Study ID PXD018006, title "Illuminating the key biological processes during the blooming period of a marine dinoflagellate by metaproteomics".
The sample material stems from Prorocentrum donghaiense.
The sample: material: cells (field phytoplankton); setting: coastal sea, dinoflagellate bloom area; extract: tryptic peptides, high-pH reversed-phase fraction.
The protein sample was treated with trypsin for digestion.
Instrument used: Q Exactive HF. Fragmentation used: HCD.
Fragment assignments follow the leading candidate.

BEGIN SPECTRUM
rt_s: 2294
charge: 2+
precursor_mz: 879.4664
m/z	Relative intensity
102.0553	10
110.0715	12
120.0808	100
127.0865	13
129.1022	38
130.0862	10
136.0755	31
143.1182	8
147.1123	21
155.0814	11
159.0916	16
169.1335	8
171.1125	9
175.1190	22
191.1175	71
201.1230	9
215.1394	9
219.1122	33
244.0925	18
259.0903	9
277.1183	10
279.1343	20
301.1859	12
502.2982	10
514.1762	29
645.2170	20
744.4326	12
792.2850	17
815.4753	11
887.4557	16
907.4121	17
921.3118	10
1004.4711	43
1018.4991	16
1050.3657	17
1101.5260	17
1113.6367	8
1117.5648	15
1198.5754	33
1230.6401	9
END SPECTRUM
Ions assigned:
147.1123,y1
502.2982,y5
887.4557,y10
1018.4991,y11
1117.5648,y12
1230.6401,y13
171.1125,b2
129.1022,y1-18
130.0862,y1-17
143.1182,a2
Peptide call: AVDK(+43.01)AIVMGAAADGNALK (confidence 0.40)